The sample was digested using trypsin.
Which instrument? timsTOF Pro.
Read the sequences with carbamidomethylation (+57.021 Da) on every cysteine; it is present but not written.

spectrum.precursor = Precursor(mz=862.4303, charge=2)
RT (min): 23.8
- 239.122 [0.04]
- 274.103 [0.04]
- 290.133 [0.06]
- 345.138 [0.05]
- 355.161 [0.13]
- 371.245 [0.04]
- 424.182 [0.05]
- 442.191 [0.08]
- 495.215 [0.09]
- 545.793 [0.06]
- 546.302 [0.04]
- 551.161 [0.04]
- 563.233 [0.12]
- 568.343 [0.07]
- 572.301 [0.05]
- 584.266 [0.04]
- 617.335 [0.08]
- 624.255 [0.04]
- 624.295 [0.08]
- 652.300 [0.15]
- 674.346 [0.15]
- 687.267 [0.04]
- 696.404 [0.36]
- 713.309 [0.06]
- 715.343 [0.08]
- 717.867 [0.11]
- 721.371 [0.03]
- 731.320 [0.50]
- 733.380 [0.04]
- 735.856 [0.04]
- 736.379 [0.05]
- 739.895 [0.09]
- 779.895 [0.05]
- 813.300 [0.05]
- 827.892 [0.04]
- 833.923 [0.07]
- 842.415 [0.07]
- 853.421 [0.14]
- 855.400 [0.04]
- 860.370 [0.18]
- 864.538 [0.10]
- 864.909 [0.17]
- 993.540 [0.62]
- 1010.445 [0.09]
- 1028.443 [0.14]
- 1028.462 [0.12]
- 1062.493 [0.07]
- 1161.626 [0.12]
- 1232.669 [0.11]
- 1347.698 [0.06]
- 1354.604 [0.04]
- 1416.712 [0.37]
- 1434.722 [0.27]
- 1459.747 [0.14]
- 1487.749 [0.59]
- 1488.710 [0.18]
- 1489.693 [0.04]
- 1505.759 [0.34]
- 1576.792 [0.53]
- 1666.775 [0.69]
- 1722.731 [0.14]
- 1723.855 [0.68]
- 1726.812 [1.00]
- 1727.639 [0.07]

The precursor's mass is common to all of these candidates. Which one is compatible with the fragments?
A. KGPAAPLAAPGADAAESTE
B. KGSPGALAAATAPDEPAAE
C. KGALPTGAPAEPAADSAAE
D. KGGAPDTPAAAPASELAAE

C (KGALPTGAPAEPAADSAAE). Matching the b and y ions to the spectrum gives 1 for A, 5 for B, 18 for C and 5 for D.

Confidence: high, 99%
Assigned peaks: int(ADS) (274.103), y3 (290.133), int(AADS) (345.138), int(PAAD) (355.161), int(PAADS) (442.191), b12++ (545.793), y6 (563.233), b6 (568.343), b13-H2O++ (572.301), b15++ (674.346), b8 (696.404), y8-H2O (713.309), b16++ (717.867), y8 (731.320), b18-H2O++ (779.895), prec-H2O++ (853.421), y9 (860.370), b11 (993.540), y11-H2O (1010.445), y11 (1028.462), b13 (1161.626), b14 (1232.669), b15 (1347.698), y15 (1354.604), b16-H2O (1416.712), b16 (1434.722), b17-H2O (1487.749), b17-NH3 (1488.710), b17 (1505.759), b18 (1576.792), prec (1723.855)